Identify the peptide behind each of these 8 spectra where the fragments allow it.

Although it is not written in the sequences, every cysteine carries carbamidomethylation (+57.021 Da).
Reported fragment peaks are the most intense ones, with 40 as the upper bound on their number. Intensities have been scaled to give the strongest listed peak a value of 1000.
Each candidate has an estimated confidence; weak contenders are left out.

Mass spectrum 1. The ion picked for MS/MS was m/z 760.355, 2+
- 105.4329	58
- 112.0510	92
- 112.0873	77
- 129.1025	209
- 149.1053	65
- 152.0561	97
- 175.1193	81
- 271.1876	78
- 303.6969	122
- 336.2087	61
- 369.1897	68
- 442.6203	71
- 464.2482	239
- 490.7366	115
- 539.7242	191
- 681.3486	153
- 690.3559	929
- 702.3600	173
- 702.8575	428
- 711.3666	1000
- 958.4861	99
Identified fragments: none
Shortlist: not identified

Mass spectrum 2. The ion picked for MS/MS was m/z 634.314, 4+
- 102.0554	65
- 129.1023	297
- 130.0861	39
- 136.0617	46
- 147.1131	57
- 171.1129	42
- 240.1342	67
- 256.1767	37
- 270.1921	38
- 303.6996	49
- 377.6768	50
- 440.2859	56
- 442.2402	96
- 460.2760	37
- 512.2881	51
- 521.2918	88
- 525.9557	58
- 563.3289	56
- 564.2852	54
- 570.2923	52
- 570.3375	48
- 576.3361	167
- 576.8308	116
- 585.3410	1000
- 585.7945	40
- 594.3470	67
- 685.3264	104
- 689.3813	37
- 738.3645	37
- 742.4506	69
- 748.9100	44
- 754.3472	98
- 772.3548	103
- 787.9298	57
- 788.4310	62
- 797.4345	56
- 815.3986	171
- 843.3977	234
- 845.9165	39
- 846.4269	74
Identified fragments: none
Shortlist: no peptide assigned

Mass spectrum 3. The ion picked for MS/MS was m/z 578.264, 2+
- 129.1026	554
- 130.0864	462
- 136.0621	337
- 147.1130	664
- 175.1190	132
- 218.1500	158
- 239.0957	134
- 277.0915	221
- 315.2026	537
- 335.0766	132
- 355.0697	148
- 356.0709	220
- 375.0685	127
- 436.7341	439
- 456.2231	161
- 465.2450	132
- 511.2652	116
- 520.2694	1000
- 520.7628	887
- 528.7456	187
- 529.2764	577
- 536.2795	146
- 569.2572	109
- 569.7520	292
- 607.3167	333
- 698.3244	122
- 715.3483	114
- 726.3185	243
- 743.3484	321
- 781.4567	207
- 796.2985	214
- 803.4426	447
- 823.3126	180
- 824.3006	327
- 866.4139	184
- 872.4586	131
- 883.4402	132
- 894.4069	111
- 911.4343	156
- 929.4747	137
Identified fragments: none
Shortlist: no reliable match

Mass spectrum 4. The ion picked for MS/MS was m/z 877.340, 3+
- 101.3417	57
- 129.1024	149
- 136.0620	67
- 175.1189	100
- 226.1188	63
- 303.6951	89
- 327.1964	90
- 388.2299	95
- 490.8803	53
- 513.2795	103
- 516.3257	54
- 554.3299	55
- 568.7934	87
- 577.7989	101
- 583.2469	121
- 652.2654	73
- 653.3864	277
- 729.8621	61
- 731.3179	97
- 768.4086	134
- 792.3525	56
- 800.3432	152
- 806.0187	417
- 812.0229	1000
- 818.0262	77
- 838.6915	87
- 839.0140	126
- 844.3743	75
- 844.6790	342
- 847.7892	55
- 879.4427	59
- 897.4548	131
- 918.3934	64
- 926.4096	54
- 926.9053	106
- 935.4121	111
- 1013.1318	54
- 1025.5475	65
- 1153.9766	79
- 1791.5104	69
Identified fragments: precursor-H3PO4³⁺ = 844.6790 | y5 = 653.3864 | y6 = 768.4086 | y7 = 897.4548 | b5 = 583.2469 | y8²⁺ = 513.2795 | y9²⁺ = 577.7989 | y1 = 175.1189 | y3 = 388.2299 | y5²⁺ = 327.1964 | y9-H2O²⁺ = 568.7934 | b6-H3PO4 = 652.2654 | y8 = 1025.5475 | b2-H2O = 226.1188 | y7-H2O = 879.4427 | y4 = 516.3257
Shortlist:
1) KDDSHS[+79.9663]AEDS[+79.9663]EDEKEDHKNVR [uncertain]
2) KDDS[+79.9663]HSAEDS[+79.9663]EDEKEDHKNVR [outside chance]
3) KDDS[+79.9663]HS[+79.9663]AEDSEDEKEDHKNVR [outside chance]
The doubt is over which residue is modified.

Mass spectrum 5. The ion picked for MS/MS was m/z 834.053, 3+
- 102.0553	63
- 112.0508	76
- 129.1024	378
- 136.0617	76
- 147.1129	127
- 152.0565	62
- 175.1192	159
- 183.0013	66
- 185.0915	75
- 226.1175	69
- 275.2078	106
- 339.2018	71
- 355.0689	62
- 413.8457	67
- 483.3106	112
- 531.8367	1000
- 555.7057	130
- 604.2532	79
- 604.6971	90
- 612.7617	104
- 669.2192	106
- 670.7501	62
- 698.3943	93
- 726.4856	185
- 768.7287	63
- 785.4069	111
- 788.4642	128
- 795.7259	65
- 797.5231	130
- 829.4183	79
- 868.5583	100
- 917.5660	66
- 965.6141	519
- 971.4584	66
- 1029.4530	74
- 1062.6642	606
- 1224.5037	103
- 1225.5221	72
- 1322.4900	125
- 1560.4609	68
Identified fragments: none
Shortlist: no peptide assigned

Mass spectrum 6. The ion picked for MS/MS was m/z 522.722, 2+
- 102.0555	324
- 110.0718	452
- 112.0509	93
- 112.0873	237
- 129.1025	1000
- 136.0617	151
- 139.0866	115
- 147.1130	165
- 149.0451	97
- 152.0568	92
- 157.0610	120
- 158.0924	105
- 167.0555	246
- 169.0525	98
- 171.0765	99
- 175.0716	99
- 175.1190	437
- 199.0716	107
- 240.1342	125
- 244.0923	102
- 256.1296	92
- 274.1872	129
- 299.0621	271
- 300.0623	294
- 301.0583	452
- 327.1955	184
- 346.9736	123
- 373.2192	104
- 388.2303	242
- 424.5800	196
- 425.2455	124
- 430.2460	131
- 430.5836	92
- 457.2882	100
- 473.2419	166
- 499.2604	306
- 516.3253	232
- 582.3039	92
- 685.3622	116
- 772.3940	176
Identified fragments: y1 = 175.1190 | y5-H3PO4 = 499.2604 | immonium R-NH3 = 112.0873 | y8-H3PO4 = 772.3940 | b2-H2O = 157.0610 | y7-H3PO4 = 685.3622 | y1-NH3 = 158.0924 | y3 = 373.2192 | b3-H2O = 244.0923 | b2 = 175.0716
Shortlist:
1) SSSSVGS[+79.9663]PTR [probable]
Molecular formula: C37H66N13O20P
Bond coverage: 3 of 9

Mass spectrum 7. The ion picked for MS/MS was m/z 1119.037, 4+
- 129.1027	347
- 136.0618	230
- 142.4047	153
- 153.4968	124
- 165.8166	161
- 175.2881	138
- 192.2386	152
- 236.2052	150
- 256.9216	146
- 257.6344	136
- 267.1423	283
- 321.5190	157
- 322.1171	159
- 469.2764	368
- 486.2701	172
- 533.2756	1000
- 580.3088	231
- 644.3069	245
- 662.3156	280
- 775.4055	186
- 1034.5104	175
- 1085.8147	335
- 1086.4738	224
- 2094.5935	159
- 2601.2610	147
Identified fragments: none
Shortlist: no confident match

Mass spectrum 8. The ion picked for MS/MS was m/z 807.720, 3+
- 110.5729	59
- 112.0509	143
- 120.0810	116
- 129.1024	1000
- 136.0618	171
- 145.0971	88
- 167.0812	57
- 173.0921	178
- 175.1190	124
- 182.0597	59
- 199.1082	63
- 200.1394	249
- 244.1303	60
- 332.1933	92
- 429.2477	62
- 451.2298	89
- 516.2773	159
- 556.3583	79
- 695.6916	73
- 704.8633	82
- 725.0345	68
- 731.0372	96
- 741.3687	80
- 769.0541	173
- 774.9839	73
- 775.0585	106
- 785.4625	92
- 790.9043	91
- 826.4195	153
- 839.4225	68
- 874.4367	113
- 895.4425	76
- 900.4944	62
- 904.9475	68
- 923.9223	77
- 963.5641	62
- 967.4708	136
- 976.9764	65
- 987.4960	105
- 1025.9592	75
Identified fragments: none
Shortlist: none found

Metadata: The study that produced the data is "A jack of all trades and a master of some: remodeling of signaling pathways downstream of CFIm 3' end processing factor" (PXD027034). The sample comes from Homo sapiens. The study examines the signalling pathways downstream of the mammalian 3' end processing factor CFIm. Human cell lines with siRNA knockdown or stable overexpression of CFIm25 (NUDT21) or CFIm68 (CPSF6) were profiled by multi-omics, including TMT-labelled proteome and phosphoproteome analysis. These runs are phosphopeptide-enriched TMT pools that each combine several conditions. Experimental condition: material: cultured cells (cell line). Instrument: Q Exactive HF.